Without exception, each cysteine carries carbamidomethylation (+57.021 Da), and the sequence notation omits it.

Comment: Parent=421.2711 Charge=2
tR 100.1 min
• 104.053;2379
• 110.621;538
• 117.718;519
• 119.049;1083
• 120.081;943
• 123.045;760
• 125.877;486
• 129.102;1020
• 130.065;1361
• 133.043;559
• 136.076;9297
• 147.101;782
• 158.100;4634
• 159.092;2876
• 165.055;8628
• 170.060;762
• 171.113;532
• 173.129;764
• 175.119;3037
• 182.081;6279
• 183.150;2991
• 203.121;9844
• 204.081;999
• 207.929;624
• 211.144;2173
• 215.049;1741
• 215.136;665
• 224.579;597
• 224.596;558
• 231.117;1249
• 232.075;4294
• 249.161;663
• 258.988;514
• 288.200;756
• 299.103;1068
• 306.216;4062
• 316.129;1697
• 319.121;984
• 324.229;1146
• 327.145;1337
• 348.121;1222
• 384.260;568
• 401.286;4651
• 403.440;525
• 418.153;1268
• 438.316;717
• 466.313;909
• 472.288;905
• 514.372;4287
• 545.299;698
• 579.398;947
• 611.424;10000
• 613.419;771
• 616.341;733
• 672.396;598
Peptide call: MVPLIIR (weak, 50%) or MVPLLLR (weak, 50%)
The sequence fits with Ile and with Leu.
Measured neutral mass: 840.528 Da
Peak identities (top candidate): y(5)+ (611.424) | a(2)+ (203.121) | y(3)+ (401.286) | y(4)+ (514.372) | y(5)++ (306.216) | y(1)+ (175.119) | imm(M) (104.053) | b(2)+ (231.117) | int. PLI (324.229) | y(2)+ (288.200) | y(3)-NH3+ (384.260)

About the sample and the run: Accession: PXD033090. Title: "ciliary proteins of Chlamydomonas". Organism of origin: Chlamydomonas reinhardtii. The sample: strain: 21gr (CC-1690, mt+); genotype: wild type; material: cilia. The proteins were cleaved with trypsin. How were the spectra acquired? On Q Exactive HF, using HCD.